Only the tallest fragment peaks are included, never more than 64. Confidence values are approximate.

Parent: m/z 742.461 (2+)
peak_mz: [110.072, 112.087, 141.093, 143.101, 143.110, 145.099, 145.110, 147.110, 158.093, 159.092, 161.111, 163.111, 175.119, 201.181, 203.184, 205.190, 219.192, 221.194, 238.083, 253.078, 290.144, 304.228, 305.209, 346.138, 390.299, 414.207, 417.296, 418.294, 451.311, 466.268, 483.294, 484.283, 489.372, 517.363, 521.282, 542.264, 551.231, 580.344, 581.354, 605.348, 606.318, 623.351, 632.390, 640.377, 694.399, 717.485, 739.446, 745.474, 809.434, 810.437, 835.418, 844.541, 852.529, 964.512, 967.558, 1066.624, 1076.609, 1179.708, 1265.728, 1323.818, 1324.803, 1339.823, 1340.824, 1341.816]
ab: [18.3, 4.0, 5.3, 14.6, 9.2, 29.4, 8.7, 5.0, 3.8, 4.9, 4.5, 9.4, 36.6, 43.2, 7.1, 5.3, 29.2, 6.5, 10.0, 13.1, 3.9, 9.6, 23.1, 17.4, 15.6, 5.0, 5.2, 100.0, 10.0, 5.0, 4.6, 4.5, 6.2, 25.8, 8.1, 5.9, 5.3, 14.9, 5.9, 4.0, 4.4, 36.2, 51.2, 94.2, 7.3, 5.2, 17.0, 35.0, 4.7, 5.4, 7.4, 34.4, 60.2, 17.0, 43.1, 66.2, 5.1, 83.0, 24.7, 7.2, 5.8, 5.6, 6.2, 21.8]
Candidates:
- (+304.21)-LVDLVPPTGLR (confidence 99%)
Modifications: an iTRAQ 8-plex tag on the N-terminus
Monoisotopic mass: 1482.9077 Da
Intensity explained: 54%
Bond coverage: 6 of 10
Organism: Penaeus vannamei
Peak assignments: 418.294 [b1] | 640.377 [y6] | 1066.624 [y10] | 852.529 [y8] | 632.390 [b3] | 967.558 [y9] | 175.119 [y1] | 623.351 [y6-NH3] | 745.474 [b4] | 844.541 [b5] | 517.363 [b2] | 739.446 [y7] | 390.299 [a1] | 489.372 [a2] | 717.485 [a4] | 466.268 [int(PPTGL)] | 484.283 [y9^2] | 112.087 [immonium R-NH3] | 158.093 [y1-NH3]

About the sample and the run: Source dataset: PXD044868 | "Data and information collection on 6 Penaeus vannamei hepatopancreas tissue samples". The sample was taken from Penaeus vannamei. Experimental condition: material: hepatopancreas; treatment: white spot syndrome virus infection; time: 12 h post infection. The digestion used trypsin. Tandem mass spectra were obtained on Q Exactive HF.